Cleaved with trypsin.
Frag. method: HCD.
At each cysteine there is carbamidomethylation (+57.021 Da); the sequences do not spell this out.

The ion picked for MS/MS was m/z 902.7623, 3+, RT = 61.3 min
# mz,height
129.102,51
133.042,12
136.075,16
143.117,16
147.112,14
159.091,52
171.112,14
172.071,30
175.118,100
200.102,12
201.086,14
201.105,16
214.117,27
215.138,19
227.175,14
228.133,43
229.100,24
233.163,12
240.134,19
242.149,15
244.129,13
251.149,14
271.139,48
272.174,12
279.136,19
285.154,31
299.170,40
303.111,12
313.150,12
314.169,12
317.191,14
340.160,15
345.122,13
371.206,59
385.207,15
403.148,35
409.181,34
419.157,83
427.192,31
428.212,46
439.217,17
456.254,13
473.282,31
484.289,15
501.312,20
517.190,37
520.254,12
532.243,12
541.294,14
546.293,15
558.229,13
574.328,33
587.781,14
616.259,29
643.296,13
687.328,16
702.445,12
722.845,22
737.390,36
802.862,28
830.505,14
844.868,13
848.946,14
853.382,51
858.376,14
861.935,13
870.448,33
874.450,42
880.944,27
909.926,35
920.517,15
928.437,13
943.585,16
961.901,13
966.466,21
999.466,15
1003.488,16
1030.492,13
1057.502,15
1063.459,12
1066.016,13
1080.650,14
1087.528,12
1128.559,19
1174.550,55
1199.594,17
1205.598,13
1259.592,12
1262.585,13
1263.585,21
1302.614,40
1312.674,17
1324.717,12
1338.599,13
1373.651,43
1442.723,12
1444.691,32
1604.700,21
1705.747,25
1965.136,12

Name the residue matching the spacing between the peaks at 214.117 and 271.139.
The interval measures 57.022 and matches glycine (G), residue mass 57.021.

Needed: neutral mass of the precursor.
First m/z − 1.00728, then × 3: 2705.265 Da.

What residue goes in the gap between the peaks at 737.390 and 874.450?
The two peaks differ by 137.060; this matches histidine (H), residue mass 137.059.

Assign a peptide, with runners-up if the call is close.
[Carbamyl]-AVGSSMAQLLTCAAQGNEHYTGVAAR
Chance of being right: 0.99

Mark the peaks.
y1 (175.118); y3 (317.191); y5 (473.282); y6 (574.328); y7 (737.390); y8 (874.450); y9 (1003.488); y11 (1174.550); y11^2+ (587.781); y12 (1302.614); y13 (1373.651); y13^2+ (687.328); y14 (1444.691); y14^2+ (722.845); y15 (1604.700); y15^2+ (802.862); y16 (1705.747); y16^2+ (853.382); y17^2+ (909.926); y18^2+ (966.466); y19^2+ (1030.492); y20^2+ (1066.016); b2 (214.117); b3 (271.139); b12 (1262.585); y5-NH3 (456.254); y12-NH3^2+ (643.296); y16-NH3^2+ (844.868); y20-NH3^2+ (1057.502); b4-H2O (340.160); b5-H2O (427.192); b6-H2O (558.229); int GVA (228.133); int VAA (242.149); int VGS (244.129); int GVAA (299.170); int CAA (303.111); Imm-C(cam) (133.042); Imm-Y (136.075)

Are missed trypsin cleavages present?
No, none.

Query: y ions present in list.
y1, y3, y5, y6, y7, y8, y9, y11, y12, y13, y14, y15, y16, y17, y18, y19 and y20.

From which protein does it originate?
Talin-2 (TLN2, Q9Y4G6), residues 1099 to 1124.

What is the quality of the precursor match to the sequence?
Taking 902.7623 as the calculated m/z, the error equals 0.0 ppm.